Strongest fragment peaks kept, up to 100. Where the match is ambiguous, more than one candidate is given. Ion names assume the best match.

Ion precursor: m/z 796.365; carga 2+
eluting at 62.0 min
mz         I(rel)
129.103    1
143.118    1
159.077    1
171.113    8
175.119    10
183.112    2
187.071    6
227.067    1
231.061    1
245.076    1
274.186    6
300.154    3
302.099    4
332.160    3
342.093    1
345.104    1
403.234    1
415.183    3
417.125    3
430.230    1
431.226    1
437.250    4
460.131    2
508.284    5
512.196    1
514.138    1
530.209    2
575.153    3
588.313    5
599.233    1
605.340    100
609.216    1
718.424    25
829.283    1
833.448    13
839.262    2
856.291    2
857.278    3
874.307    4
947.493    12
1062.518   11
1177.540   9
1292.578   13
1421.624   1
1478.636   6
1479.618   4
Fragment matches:
143.118: a2
159.077: internal GE-CO
171.113: b2
175.119: y1
187.071: internal GE
227.067: internal ED-H2O
231.061: internal DD
245.076: internal ED
274.186: y2
300.154: b3
302.099: internal GED
332.160: internal PAY
345.104: internal DDN
415.183: b4
417.125: internal GEDD
431.226: internal PAYV
437.250: y3
460.131: internal DDDN
508.284: y4
512.196: b5-H2O
530.209: b5
588.313: y5-NH3
605.340: y5
718.424: y6
833.448: y7
856.291: b8-H2O
857.278: b8-NH3
874.307: b8
947.493: y8
1062.518: y9
1177.540: y10
1292.578: y11
1421.624: y12
1478.636: y13
Top hit: LGEDDDNDIPAYVR, near certain
Modifications: none
Calculated mass: 1590.7162 Da
Bond coverage: 13 of 13
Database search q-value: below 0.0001
Taxon: Streptococcus mutans
Precursor neutral mass: 1590.715 Da

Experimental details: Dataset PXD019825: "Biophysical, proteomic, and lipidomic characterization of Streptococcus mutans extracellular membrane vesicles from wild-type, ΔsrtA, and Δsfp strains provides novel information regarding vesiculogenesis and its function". organism=Streptococcus mutans serotype C. Sample details: material: cytoplasmic membrane; medium: Terleckyj defined medium; genotype: srtA deletion. Digestion: trypsin. The measurements were made on Q Exactive HF.